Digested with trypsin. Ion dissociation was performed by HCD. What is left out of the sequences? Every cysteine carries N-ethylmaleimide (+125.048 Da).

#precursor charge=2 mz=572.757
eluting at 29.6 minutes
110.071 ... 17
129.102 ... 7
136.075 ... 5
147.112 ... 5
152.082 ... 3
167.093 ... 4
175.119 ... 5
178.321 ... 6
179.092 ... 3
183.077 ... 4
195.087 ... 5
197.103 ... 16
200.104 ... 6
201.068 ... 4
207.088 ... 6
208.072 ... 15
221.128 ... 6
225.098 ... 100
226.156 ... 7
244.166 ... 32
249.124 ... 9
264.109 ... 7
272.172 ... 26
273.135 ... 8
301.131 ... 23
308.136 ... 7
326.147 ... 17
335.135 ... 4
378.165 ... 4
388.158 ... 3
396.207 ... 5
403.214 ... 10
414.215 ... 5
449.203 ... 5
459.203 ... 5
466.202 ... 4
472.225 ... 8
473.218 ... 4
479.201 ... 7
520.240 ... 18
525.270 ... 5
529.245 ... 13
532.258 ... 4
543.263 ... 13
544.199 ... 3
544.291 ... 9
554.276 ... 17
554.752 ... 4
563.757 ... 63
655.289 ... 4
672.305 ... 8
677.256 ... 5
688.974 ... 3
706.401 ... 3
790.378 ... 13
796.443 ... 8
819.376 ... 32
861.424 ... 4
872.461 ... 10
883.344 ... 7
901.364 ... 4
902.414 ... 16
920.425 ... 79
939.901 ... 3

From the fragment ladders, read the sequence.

The precursor has m/z 572.757 and charge 2+, which gives a neutral mass of 1143.499 Da.

y ions read from the C-terminal end; the starting point is water plus a proton (19.018):
y1 147.112: +128.094 = K
y2 244.166: +97.054 = P
y3 472.225: +228.059 = C(+125.05)
y4 543.263: +71.038 = A
y5 672.305: +129.042 = E
y6 819.376: +147.071 = F
y7 920.425: +101.049 = T
Between the last y ion and the whole peptide (MH+): 224.08 = a gap (could be H + S, in either order)

b series, read from the N-terminus, beginning at a proton (1.007):
b2 225.098: +224.091 = a gap (could be H + S, in either order)
b3 326.147: +101.049 = T
b4 473.218: +147.071 = F
b? 901.364: +428.146 = a stretch that the mass alone does not identify
Final b -> MH+ less water: 225.13 = a gap (could be K + P, in either order)

These steps get as far as {224.091}TFEACPK, leaving the gaps open.

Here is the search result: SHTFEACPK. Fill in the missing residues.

SH weighs 224.091, for the gap of 224.091.
Its calculated mass is 1143.502 Da, and the precursor gives 1143.499.

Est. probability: 99%
Matched peaks:
147.112: y1
244.166: y2
472.225: y3
543.263: y4
672.305: y5
819.376: y6
920.425: y7
529.245: y8²⁺
225.098: b2
326.147: b3
473.218: b4
901.364: b7
129.102: y1-H2O
226.156: y2-H2O
902.414: y7-H2O
520.240: y8-H2O²⁺
207.088: b2-H2O
308.136: b3-H2O
655.289: b6-H2O
883.344: b7-H2O
197.103: a2
563.757: prec-H2O²⁺
221.128: int TF-CO
249.124: int TF
378.165: int TFE
449.203: int TFEA
110.071: immonium H